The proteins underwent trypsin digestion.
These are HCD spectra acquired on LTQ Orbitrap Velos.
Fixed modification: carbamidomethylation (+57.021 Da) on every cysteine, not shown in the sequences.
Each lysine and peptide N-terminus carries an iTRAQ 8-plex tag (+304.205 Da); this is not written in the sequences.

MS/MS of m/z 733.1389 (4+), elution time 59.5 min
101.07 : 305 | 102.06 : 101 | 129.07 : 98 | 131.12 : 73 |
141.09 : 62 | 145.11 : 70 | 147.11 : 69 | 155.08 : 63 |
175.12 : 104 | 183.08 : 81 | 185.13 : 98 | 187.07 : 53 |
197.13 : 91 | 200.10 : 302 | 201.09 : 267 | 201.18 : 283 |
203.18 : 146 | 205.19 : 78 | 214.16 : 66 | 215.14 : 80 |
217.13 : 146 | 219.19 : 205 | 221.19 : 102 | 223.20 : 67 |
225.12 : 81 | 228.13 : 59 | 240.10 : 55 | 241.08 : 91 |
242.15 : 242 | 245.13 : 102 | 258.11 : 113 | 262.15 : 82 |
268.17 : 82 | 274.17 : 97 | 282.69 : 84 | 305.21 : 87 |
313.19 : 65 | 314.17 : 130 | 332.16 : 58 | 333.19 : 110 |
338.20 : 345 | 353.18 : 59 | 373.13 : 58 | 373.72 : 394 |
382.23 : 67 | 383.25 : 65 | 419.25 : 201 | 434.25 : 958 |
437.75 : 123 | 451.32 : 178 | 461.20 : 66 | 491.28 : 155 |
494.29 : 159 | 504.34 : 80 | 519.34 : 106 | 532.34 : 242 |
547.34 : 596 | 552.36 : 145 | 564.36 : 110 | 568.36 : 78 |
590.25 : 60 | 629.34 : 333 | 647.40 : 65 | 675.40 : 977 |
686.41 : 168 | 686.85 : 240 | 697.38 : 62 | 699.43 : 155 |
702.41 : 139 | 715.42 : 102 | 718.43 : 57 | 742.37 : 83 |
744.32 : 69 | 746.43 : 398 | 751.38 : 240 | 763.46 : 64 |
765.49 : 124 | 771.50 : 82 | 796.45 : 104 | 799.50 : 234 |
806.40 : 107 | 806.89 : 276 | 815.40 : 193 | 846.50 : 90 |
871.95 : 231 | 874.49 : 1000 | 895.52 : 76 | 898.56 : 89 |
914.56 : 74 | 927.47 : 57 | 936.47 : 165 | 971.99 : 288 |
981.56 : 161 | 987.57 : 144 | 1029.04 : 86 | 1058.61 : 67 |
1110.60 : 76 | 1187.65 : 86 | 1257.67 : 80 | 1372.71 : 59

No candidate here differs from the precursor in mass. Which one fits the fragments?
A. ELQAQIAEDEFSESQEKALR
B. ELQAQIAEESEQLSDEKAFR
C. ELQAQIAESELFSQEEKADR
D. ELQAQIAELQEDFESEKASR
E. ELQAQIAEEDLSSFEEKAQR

D

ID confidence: confident, 99%
Assigned peaks: 175.12 y1+ +R, 262.15 y2+ +S, 333.19 y3+ +A, 765.49 y4+ +K, 383.25 y4++, 981.56 y6+ +SE, 491.28 y6++, 1110.60 y7+ +E, 1257.67 y8+ +F, 629.34 y8++, 1372.71 y9+ +D, 686.85 y9++, 751.38 y10++ +E, 815.40 y11++ +Q, 871.95 y12++ +L, 936.47 y13++ +E, 971.99 y14++ +A, 434.25 b1+ +E, 547.34 b2+ +L, 675.40 b3+ +Q, 746.43 b4+ +A, 874.49 b5+ +Q, 987.57 b6+ +I, 1058.61 b7+ +A, 1187.65 b8+ +E, 742.37 y10-H2O++, 806.40 y11-H2O++, 806.89 y11-NH3++, 927.47 y13-H2O++, 519.34 a2+, 647.40 a3+, 718.43 a4+, 846.50 a5+, 183.08 int. AE-H2O, 185.13 int. IA, 200.10 int. QA, 201.09 int. AE, 214.16 int. LQ-CO, 240.10 int. QE-H2O, 242.15 int. LQ, 258.11 int. QE, 313.19 int. LQA, 314.17 int. IAE, 373.13 int. QED, 504.34 int. KA, 101.07 immonium Q, 102.06 immonium E, 305.21 tag ion